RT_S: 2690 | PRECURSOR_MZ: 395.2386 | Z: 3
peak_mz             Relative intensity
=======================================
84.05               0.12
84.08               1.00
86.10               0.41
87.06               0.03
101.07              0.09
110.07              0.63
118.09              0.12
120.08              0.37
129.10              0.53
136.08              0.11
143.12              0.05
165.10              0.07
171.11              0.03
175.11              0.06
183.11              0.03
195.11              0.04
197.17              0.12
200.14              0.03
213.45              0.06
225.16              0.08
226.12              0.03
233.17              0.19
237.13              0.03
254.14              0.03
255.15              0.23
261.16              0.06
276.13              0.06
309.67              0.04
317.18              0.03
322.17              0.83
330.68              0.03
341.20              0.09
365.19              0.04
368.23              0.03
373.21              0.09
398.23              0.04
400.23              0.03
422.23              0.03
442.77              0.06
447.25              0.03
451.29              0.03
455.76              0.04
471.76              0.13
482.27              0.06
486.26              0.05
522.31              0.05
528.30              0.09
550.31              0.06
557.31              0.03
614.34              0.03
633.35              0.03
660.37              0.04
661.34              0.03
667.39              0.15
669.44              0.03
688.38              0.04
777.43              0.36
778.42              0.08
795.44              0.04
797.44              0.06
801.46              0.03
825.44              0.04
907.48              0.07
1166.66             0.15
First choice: KLFQGKNIHV
P(correct): 0.99
Formula: C55H90N16O13
Matched intensity: 49%
Backbone bonds with an ion: 8 of 9
Species: Homo sapiens
Neutral mass: 1182.694 Da
Residues whose order the peaks leave open: G5-K6
Fragment matches:
84.08	Imm-K-NH3
110.07	Imm-H
86.10	Imm-L/I
120.08	Imm-F
255.15	y2
667.39	y6
471.76	y8++
118.09	y1
84.05	Imm-Q-NH3
101.07	Imm-Q
528.30	y9++
225.16	b2-NH3
778.42	y7-NH3
482.27	y4
398.23	y7++
365.19	int(NIH)
368.23	y3
400.23	b7-NH3++
237.13	y2-H2O
87.06	Imm-N
557.31	b5-NH3

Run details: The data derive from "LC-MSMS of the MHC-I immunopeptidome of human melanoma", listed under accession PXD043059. The sample comes from Homo sapiens. Experimental condition: extract: MHC class I immunoprecipitated peptides. No protease digestion was performed before the peptides were measured. Mass spectrometer used: orbitrap.